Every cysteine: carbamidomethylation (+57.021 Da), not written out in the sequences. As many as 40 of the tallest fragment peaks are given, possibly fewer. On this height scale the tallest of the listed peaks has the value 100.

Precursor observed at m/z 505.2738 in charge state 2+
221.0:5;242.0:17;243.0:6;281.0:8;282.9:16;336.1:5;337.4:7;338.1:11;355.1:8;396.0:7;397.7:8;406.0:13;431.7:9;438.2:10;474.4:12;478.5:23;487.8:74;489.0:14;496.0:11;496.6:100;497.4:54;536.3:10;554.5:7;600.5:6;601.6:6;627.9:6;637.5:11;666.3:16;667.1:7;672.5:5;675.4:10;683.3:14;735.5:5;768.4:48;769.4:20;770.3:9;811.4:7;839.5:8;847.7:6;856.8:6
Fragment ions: no assignments
Peptide: not identified
Observed mass: 1008.533 Da

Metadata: In terms of species, the sample is from Homo sapiens. The sample: strain: HEK293 Flp-In T-REx; material: GFP-Trap immunoprecipitate from whole-cell extract; treatment: doxycycline induction of GFP-tagged bait; time: 3 h induction; extract: SDS-PAGE gel slices, in-gel trypsin digest; mixed silac conditions: parental control cells (light), GFP-NHP2 (medium), GFP-GAR1 (heavy). The peptides come from proteins digested with trypsin. Run on LTQ Orbitrap Elite. Expect fragment mass errors of up to 0.5 m/z.